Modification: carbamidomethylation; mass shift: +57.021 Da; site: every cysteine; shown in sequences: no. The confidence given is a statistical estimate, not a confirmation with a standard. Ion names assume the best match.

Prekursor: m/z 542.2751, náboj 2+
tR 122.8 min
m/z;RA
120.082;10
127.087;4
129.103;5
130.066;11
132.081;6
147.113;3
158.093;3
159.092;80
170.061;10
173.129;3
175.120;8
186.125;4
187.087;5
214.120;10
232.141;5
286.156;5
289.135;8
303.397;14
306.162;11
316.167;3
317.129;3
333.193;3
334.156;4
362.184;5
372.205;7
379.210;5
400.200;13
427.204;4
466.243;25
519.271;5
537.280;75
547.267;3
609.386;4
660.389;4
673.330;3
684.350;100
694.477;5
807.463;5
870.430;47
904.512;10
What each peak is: 175.12 (y1), 232.14 (y2), 379.21 (y3), 466.24 (y4), 537.28 (y5), 684.35 (y6), 870.43 (y7), 214.12 (b3), 400.20 (b4), 547.27 (b5), 158.09 (y1-NH3), 362.18 (y3-NH3), 519.27 (y5-H2O), 427.20 (y7-NH3²⁺), 186.13 (a3), 372.21 (a4), 286.16 (int VW), 306.16 (int WF-CO), 334.16 (int WF), 120.08 (F immonium), 159.09 (W immonium)
Hits:
1. GGVWFASFGR | 99%
PTMs: none | Theoretical neutral mass: 1082.5298 Da | Explained intensity: 80% | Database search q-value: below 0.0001 | Protein: NADH dehydrogenase [ubiquinone] flavoprotein 1, mitochondrial (ND-51, Q9VMI3) | Position in protein: 273-282 | Neutral mass: 1082.536 Da | Order not shown by the fragments: G1-V3
Likely interfering peptide: KRIPNIPFQMLLR (3+, m/z 542.66): 609.39 (b5), 660.39 (y5), 807.46 (y6), 904.51 (y7)

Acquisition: Species sampled: Drosophila melanogaster. Enzyme used for proteolysis: trypsin. The experiment used HCD for fragmentation.